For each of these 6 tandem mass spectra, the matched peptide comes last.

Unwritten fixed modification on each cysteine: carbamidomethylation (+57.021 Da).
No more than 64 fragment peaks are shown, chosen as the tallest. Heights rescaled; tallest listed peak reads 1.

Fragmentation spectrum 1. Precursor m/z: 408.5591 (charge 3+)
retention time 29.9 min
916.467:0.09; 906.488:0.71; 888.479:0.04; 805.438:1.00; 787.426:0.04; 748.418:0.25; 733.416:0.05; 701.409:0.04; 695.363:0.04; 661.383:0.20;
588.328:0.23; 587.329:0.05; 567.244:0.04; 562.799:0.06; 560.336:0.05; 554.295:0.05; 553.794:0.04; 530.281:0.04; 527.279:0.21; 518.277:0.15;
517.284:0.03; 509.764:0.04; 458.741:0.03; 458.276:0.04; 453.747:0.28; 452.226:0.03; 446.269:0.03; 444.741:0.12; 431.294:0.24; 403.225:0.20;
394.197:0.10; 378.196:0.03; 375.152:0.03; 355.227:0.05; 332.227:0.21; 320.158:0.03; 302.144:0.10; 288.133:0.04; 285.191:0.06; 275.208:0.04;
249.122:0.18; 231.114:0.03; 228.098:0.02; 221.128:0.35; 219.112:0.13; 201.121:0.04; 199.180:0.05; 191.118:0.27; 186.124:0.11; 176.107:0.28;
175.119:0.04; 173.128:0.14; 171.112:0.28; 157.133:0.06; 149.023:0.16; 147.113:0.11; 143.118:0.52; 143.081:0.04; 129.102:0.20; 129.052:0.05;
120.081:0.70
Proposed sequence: VAFTGSTEVGKK
Reliability: secure
Mods: none
Calculated mass: 1222.6558 Da
Precursor error: -0.2 ppm
Intensity explained: 78%
Measured neutral mass: 1222.655 Da
Stretches of unproven order: none
Ions assigned:
immonium F	120.081
y1-H2O	129.102
a2	143.118
y1	147.113
b2	171.112
int. GK	186.124
int. AF-CO	191.118
int. AF	219.112
int. FT-CO	221.128
int. FT-H2O	231.114
int. FT	249.122
y2	275.208
int. VGK	285.191
int. AFT	320.158
y3	332.227
int. GSTE	375.152
y8++	403.225
y4	431.294
y9-H2O++	444.741
y9++	453.747
y10-H2O++	518.277
y10++	527.279
b11-H2O++	530.281
y11-H2O++	553.794
y11-NH3++	554.295
y5	560.336
y11++	562.799
y6	661.383
y7	748.418
y8-H2O	787.426
y8	805.438
y9-H2O	888.479
y9	906.488

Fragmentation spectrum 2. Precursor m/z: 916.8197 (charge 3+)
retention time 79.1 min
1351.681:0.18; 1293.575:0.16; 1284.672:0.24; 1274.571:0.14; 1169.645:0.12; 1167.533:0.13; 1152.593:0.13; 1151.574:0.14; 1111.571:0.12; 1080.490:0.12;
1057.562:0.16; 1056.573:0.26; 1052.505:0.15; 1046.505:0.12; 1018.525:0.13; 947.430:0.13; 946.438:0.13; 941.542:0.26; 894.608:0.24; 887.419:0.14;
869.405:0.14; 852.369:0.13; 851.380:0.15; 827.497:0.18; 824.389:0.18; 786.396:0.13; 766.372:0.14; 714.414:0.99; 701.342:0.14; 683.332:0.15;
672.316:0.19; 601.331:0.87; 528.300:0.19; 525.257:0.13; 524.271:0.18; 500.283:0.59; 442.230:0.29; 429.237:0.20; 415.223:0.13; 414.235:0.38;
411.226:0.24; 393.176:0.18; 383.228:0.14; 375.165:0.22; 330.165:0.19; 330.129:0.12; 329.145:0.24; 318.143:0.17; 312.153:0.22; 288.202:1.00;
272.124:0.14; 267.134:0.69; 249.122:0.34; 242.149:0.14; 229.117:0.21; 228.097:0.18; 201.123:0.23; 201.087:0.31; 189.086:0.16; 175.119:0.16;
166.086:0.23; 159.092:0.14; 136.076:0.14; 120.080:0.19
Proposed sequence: LDTVVISTQHAADIDLDNLLTPDLR
Reliability: secure
Mods: none
Calculated mass: 2747.4341 Da
Precursor error: +1.1 ppm
Intensity explained: 44%
Measured neutral mass: 2747.437 Da
Stretches of unproven order: L1-D2, I6-D13, P22-D23
Ions assigned:
y1	175.119
int. ST	189.086
a2	201.123
b2	229.117
y2	288.202
b3-H2O	312.153
b3	330.165
b4-H2O	411.226
b4	429.237
y4	500.283
b5	528.300
y5	601.331
y6	714.414
y7	827.497
y8	941.542
y9	1056.573
y10	1169.645
y11	1284.672
b13	1351.681

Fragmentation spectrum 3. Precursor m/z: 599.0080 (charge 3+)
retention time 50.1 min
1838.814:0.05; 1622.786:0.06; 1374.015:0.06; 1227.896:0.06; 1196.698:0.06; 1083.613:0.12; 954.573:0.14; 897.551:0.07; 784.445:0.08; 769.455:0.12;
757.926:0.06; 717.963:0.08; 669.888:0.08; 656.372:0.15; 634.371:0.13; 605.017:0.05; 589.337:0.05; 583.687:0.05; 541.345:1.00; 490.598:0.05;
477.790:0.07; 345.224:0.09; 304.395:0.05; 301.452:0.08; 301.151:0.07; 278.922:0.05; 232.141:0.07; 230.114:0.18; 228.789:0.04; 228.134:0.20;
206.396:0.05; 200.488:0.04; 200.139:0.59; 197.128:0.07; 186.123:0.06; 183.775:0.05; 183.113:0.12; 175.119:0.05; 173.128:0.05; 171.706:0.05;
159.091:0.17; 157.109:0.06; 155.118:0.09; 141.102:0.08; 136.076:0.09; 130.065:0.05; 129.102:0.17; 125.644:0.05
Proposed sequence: NLTQAALEGKLDPVIGR
Reliability: secure
Mods: none
Calculated mass: 1793.9999 Da
Precursor error: +1.2 ppm
Intensity explained: 65%
Measured neutral mass: 1794.002 Da
Stretches of unproven order: N1-L2, T3-Q4, P13-V14
Ions assigned:
y1-H2O	157.109
y1	175.119
int. GK	186.123
int. PV	197.128
a2	200.139
b2	228.134
int. TQ	230.114
y2	232.141
int. TQA	301.151
y3	345.224
y9++	477.790
y5	541.345
y12++	634.371
y6	656.372
y13++	669.888
y7	769.455
y15++	784.445
y8	897.551
y9	954.573
y10	1083.613
y11	1196.698

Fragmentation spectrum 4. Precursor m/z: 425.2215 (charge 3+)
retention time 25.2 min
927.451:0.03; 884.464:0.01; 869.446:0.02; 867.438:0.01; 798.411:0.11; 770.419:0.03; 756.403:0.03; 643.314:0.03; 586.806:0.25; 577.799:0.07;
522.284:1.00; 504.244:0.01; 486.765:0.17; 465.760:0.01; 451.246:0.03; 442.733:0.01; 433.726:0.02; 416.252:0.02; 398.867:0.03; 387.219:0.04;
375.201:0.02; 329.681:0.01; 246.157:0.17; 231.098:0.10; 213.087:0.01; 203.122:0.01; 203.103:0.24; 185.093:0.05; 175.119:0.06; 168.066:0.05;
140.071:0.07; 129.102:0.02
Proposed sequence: TEAAQIREEAR
Reliability: secure
Mods: none
Calculated mass: 1272.6422 Da
Precursor error: +0.3 ppm
Intensity explained: 83%
Measured neutral mass: 1272.643 Da
Stretches of unproven order: I6-R7
Ions assigned:
y1	175.119
a2	203.103
b2-H2O	213.087
b2	231.098
y2	246.157
y3	375.201
y6++	387.219
y7-NH3++	442.733
y7++	451.246
y8++	486.765
y4	504.244
y9++	522.284
y10-H2O++	577.799
y10++	586.806
y5-NH3	643.314
y6-NH3	756.403
b7	770.419
y7-NH3	884.464

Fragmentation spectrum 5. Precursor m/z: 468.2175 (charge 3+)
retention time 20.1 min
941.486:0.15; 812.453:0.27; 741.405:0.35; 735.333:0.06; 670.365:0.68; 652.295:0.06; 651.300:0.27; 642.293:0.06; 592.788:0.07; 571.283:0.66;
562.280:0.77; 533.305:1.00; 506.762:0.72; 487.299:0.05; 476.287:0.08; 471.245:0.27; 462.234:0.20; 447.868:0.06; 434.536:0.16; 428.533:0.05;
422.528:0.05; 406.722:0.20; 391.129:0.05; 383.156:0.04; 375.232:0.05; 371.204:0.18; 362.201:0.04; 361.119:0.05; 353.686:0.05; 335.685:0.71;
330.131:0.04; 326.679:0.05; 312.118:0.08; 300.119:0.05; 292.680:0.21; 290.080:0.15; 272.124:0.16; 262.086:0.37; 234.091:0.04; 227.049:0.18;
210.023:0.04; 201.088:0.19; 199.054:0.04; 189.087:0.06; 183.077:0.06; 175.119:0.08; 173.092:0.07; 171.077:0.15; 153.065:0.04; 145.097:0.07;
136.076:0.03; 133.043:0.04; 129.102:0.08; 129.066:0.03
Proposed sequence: TCEAEAAHGTVTR
Reliability: secure
Mods: only the fixed ones
Calculated mass: 1401.6307 Da
Precursor error: -0.0 ppm
Intensity explained: 82%
Measured neutral mass: 1401.631 Da
Stretches of unproven order: V11-T12
Ions assigned:
immonium C(cam)	133.043
int. EA-CO	173.092
y1	175.119
int. EA-H2O	183.077
int. EA	201.088
a2	234.091
b2	262.086
int. AEA	272.124
int. CE	290.080
int. EAE-H2O	312.118
y6-H2O++	326.679
int. EAE	330.131
y6++	335.685
int. CEA	361.119
y7-H2O++	362.201
y7++	371.204
y3	375.232
b3	391.129
y8++	406.722
y12+++	434.536
y9-H2O++	462.234
y9++	471.245
y4	476.287
y10++	506.762
y5	533.305
y11-H2O++	562.280
y11++	571.283
y12-H2O++	642.293
y12++	651.300
y6	670.365
y7	741.405
y9	941.486

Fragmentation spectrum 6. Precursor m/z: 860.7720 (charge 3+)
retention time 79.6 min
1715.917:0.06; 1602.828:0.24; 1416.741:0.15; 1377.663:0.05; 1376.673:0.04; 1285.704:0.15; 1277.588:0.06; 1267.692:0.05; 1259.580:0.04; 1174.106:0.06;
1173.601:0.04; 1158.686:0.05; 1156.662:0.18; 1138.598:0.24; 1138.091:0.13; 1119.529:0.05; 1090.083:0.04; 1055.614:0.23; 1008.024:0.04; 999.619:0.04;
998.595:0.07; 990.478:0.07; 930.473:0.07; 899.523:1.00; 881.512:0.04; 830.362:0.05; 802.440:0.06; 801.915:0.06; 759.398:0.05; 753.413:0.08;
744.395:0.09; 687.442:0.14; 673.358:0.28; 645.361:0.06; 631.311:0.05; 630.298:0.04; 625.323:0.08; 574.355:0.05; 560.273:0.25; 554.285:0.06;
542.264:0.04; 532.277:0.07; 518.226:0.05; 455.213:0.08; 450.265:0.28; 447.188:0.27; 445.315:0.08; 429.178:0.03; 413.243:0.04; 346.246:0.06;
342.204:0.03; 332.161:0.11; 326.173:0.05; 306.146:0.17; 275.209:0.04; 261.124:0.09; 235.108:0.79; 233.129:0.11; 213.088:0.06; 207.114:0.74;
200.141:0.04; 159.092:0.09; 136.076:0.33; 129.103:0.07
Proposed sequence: AYAPYADLIWMETGVPDLEVAKK
Reliability: secure
Mods: none
Calculated mass: 2579.2982 Da
Precursor error: -1.5 ppm
Intensity explained: 86%
Measured neutral mass: 2579.294 Da
Stretches of unproven order: A1-Y2, P4-Y5, A6-L8, P16-D17
Ions assigned:
y1-H2O	129.103
immonium Y	136.076
immonium W	159.092
int. AK	200.141
a2	207.114
int. PD	213.088
int. PY-CO	233.129
b2	235.108
int. PY	261.124
y2	275.209
b3	306.146
int. PDL	326.173
int. YAP	332.161
int. DLI	342.204
y3	346.246
int. ADLI	413.243
y4	445.315
int. PYAD	447.188
y8++	450.265
int. PDLE	455.213
int. PDLEV	554.285
int. PYADL	560.273
y5	574.355
int. PDLEVA	625.323
int. PYADLI	673.358
y6	687.442
y14++	801.915
y8-H2O	881.512
y8	899.523
y9	998.595
y18++	1008.024
y10	1055.614
y20++	1138.091
y20++ iso1	1138.598
y11	1156.662
y21++	1173.601
y21++ iso1	1174.106
y12-H2O	1267.692
y12	1285.704
y13	1416.741
y14	1602.828
y15	1715.917

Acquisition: Digestion enzyme: trypsin. Tandem mass spectra were obtained on Q Exactive by means of HCD fragmentation.